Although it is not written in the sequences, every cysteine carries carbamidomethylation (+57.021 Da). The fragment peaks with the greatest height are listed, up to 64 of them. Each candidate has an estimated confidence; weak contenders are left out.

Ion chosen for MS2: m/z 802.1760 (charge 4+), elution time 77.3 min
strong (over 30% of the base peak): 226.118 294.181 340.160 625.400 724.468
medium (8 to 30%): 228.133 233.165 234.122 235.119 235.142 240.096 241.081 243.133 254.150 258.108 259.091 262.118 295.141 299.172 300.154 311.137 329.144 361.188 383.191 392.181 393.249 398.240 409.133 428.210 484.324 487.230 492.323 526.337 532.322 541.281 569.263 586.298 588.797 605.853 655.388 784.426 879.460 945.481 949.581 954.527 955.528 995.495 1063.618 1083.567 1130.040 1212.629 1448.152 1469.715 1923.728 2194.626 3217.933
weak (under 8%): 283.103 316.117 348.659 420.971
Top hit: KGQLVVVPQNFVVAEQAGEEEGLEYVVFK
Confidence: 0.99
Elemental formula: C147H229N35O45 | Theoretical neutral mass: 3204.6707 Da | Mass error: +1.3 ppm | Intensity explained: 63% | Backbone bonds with an ion: 15 of 28 | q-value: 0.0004 | Precursor neutral mass: 3204.675 Da
Assigned peaks:
* 240.10 = internal AGE-18
* 258.11 = internal AGE
* 294.18 = y2
* 299.17 = internal GQL
* 300.15 = internal VAE
* 311.14 = internal AEQ-18
* 316.12 = internal GEE
* 329.14 = internal AEQ
* 340.16 = internal PQN
* 361.19 = internal NFV
* 392.18 = internal EYV
* 393.25 = y3
* 398.24 = internal GQLV
* 487.23 = internal PQNF
* 492.32 = y4
* 526.34 = b5
* 532.32 = b10^2
* 586.30 = internal PQNFV
* 605.85 = b11^2
* 625.40 = b6
* 655.39 = y5
* 724.47 = b7
* 784.43 = y6
* 949.58 = b9
* 954.53 = y8
* 1063.62 = b10
* 1083.57 = y9
* 1212.63 = y10
* 1469.72 = y13

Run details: Proteins were proteolysed with trypsin. Fragmentation = HCD.